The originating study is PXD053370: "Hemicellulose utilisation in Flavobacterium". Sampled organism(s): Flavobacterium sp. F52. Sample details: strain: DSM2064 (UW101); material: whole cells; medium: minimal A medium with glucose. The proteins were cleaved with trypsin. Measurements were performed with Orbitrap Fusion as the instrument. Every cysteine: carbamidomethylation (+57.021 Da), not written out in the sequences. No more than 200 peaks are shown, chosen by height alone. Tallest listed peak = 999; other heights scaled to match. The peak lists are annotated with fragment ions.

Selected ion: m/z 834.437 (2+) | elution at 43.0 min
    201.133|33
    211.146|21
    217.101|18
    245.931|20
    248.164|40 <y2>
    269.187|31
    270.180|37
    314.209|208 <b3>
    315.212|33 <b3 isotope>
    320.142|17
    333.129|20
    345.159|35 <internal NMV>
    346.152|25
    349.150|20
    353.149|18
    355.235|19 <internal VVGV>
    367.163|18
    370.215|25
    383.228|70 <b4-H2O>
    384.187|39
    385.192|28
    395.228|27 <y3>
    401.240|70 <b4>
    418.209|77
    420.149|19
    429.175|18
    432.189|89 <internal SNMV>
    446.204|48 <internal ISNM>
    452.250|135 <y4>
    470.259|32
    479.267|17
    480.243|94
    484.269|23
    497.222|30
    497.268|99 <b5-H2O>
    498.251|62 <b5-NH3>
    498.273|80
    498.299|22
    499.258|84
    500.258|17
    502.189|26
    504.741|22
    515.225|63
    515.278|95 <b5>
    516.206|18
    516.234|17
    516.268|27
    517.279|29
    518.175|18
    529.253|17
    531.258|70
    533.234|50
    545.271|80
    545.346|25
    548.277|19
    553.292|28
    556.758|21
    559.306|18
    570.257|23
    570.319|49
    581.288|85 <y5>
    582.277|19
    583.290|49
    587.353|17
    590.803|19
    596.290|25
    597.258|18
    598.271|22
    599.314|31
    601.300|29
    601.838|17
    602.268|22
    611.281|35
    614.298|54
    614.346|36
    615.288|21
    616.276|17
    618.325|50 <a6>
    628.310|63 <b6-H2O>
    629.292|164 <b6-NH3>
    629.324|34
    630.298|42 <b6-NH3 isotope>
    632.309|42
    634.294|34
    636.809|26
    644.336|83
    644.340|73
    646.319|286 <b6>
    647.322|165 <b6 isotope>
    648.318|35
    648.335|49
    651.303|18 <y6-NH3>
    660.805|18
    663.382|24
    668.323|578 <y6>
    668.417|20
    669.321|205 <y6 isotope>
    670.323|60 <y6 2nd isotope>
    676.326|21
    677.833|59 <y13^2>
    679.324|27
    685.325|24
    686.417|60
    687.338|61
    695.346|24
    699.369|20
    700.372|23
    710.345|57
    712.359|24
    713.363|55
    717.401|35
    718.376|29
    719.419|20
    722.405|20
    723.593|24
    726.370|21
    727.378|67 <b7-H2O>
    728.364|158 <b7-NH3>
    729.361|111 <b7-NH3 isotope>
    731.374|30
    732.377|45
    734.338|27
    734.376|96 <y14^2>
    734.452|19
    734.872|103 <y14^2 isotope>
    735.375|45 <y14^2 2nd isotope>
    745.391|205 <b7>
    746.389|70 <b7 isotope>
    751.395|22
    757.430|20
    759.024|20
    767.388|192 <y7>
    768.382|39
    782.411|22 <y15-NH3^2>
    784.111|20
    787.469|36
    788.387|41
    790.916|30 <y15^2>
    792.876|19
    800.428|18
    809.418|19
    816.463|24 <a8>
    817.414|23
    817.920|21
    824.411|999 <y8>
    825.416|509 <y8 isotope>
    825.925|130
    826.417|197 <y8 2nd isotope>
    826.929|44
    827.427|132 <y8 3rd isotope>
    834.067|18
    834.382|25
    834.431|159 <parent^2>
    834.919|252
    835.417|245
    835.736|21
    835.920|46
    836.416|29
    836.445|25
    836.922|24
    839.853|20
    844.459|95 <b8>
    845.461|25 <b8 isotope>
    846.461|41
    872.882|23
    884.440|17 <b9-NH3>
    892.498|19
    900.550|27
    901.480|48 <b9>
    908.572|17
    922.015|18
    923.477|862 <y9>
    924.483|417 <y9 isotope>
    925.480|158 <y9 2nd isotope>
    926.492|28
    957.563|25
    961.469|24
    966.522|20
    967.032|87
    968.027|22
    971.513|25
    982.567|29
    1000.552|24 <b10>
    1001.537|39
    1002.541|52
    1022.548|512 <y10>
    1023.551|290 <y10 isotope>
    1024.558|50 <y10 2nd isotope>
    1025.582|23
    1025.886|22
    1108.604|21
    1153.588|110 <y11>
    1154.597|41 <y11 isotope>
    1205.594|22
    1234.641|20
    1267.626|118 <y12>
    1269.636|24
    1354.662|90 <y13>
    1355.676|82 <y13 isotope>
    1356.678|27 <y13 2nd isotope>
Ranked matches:
* SLISNMVVGVSEGFTK, probability 99%
Modifications: none; Formula: C73H122N18O24S; Intensity explained: 65%; Cleavages seen: 14 of 15; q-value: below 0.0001; Measured neutral mass: 1666.859 Da; Residues the ladder does not order: T15-K16